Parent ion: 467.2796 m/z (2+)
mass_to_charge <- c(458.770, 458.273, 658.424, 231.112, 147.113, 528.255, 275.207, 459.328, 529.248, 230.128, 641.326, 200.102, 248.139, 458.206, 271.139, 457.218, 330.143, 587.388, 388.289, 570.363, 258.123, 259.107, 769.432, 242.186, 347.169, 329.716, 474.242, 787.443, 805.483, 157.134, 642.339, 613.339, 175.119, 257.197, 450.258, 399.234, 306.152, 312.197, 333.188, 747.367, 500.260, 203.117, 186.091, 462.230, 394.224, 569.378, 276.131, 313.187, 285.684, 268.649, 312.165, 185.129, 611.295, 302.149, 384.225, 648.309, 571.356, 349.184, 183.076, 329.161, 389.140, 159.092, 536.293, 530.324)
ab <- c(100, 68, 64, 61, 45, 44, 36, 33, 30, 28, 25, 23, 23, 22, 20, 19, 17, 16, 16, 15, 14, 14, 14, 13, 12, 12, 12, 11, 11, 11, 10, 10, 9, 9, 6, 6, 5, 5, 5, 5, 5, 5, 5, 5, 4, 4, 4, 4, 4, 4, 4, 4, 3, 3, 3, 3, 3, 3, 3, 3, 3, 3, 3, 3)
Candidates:
* QFAQALKK: near certain
Modified residues: none; Molecular formula: C43H72N12O11; Error: +0.3 ppm; Bond coverage: 7 of 7; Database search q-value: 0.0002; Source protein: 6-phosphofructo-2-kinase/fructose-2,6-bisphosphatase 2 (Pfkfb2, Q9JJH5); Organism: Rattus norvegicus; Observed mass: 932.545 Da
Explained peaks: y1 at 147.113, int. AL-CO at 157.134, int. AL at 185.129, int. AQ at 200.102, int. LK at 242.186, a2 at 248.139, y2-H2O at 257.197, b2-H2O at 258.123, b2-NH3 at 259.107, int. AQA at 271.139, y2 at 275.207, b2 at 276.131, y5-NH3^2 at 285.684, int. QAL at 313.187, b3-H2O at 329.161, y6^2 at 329.716, b3-NH3 at 330.143, b3 at 347.169, int. AQAL at 384.225, y3 at 388.289, b7^2 at 394.224, b4-H2O at 457.218, b4-NH3 at 458.206, parent-H2O^2 at 458.273, parent-NH3^2 at 458.770, y4 at 459.328, b5-H2O at 528.255, b5-NH3 at 529.248, y5-NH3 at 570.363, y5 at 587.388, y6 at 658.424, b7-H2O at 769.432, b7 at 787.443, y7 at 805.483

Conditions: Derived from Rattus norvegicus. The study asks how the activated GLP-1 receptor in pancreatic beta cells links to mitochondrial remodelling. Anti-FLAG co-immunoprecipitates from rat INS-1 832/3 cells stably expressing SNAP/FLAG-tagged human GLP-1R were analysed by label-free LC-MS/MS to define receptor interactors under vehicle versus brief agonist stimulation. Protein cleavage by trypsin. The instrument in this experiment was Q Exactive; ions were fragmented by HCD.